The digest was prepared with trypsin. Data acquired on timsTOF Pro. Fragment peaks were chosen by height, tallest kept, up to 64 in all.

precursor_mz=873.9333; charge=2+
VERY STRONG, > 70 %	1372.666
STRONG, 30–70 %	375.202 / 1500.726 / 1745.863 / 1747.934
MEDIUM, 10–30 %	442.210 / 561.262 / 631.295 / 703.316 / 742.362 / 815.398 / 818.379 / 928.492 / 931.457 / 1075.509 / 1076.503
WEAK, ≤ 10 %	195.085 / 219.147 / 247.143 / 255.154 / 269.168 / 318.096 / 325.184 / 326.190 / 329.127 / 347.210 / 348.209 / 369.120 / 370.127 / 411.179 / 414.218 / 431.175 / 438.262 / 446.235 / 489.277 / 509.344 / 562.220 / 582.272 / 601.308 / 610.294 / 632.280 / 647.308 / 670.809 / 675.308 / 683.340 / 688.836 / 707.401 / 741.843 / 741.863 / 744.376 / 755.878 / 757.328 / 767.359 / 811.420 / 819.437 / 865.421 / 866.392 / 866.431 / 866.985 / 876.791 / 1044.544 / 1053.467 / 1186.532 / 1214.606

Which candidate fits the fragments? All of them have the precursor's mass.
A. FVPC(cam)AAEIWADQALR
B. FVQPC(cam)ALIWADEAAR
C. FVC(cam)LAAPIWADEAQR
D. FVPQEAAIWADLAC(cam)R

B, peptide FVQPC(cam)ALIWADEAAR. Matched b and y ions stand at 2 for A, 11 for B, 2 for C and 3 for D.

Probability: 0.99
Ions assigned:
219.147  a2
247.143  b2
325.184  internal-VQP
329.127  internal-PC(cam)A
347.210  a3
375.202  b3
442.210  internal-PC(cam)AL
446.235  y4
561.262  y5
632.280  b5
703.316  b6
741.863  y13-18(2+)
818.379  y7
865.421  precursor-17(2+)
931.457  y8
1044.544  y9
1372.666  y12
1500.726  y13